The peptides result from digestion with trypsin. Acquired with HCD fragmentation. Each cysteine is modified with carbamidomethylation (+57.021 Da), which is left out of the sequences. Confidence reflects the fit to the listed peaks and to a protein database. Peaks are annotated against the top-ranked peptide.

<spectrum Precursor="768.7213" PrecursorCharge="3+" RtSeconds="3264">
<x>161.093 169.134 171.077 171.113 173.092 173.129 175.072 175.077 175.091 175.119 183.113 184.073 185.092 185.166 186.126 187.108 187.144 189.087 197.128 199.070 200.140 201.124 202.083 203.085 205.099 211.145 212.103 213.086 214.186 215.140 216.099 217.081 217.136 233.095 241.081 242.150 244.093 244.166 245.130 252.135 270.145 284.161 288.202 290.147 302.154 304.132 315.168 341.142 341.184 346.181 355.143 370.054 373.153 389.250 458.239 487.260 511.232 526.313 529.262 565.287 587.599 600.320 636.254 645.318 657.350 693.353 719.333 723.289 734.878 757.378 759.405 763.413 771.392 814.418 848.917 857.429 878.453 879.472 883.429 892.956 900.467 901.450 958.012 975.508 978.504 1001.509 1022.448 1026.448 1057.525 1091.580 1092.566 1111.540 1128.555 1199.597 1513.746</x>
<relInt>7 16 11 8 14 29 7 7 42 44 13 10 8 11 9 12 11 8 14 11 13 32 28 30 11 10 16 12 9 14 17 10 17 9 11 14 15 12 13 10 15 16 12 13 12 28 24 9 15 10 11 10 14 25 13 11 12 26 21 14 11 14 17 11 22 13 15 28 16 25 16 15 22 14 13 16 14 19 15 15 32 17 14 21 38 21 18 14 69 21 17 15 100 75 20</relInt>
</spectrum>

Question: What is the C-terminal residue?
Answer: Arginine (R)

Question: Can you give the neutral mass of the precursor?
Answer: (m/z − 1.00728) × 3 = 2303.142 Da.

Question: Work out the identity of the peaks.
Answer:
175.091 a2
175.119 y1
186.126 y3-H2O++
203.085 b2
288.202 y2
304.132 b3
315.168 int. LSN
373.153 b4-H2O
389.250 y3
526.313 y4
529.262 y9++
657.350 y5
757.378 y14++
771.392 y6
848.917 y16-NH3++
857.429 y16++
1057.525 y9
1111.540 y10-NH3
1128.555 y10
1199.597 y11
1513.746 y14

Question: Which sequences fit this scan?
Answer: MATSLSSLSNLAAGTQNMHTIR
Estimated probability: 99%